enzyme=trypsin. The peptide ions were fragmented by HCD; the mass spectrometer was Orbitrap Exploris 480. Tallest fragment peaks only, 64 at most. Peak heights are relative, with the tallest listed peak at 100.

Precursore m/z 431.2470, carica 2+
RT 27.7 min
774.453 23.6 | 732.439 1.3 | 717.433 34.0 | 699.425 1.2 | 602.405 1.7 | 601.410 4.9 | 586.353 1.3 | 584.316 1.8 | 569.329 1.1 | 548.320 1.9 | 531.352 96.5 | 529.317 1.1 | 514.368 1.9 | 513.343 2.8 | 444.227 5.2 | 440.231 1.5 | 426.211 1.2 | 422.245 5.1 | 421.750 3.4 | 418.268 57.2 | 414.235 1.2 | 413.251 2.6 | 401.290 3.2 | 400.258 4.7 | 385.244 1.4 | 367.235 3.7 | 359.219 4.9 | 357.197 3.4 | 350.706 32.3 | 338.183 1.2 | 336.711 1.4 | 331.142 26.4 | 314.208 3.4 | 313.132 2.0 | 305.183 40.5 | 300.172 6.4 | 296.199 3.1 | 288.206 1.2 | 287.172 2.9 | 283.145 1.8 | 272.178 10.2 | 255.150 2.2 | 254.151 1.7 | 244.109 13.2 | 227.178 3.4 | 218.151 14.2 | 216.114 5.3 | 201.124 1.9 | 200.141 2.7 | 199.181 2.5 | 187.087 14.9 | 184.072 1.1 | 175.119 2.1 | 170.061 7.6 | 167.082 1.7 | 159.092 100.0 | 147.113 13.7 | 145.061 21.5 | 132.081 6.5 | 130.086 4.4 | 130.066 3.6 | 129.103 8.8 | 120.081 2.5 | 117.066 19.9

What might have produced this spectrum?
SGWLLSAK
Estimated probability: 99%

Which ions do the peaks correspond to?
117.066 is a_2 | 129.103 is y_1-H2O | 130.086 is y_1-NH3 | 145.061 is b_2 | 147.113 is y_1 | 159.092 is imm W | 199.181 is LL-CO internal | 200.141 is y_2-H2O | 201.124 is y_2-NH3 | 216.114 is GW-CO internal | 218.151 is y_2 | 227.178 is LL internal | 244.109 is GW internal | 272.178 is WL-CO internal | 287.172 is y_3-H2O | 296.199 is LLS-H2O internal | 300.172 is WL internal | 305.183 is y_3 | 313.132 is b_3-H2O | 314.208 is LLS internal | 331.142 is b_3 | 350.706 is y_6-NH3++ | 357.197 is GWL internal | 359.219 is y_6++ | 385.244 is LLSA internal | 400.258 is y_4-H2O | 418.268 is y_4 | 422.245 is precursor-H2O++ | 426.211 is b_4-H2O | 444.227 is b_4 | 513.343 is y_5-H2O | 531.352 is y_5 | 699.425 is y_6-H2O | 717.433 is y_6 | 774.453 is y_7

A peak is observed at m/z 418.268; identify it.
m/z 418.268 is identified as y_4, representing the last 4 residues (LSAK), charge 1+.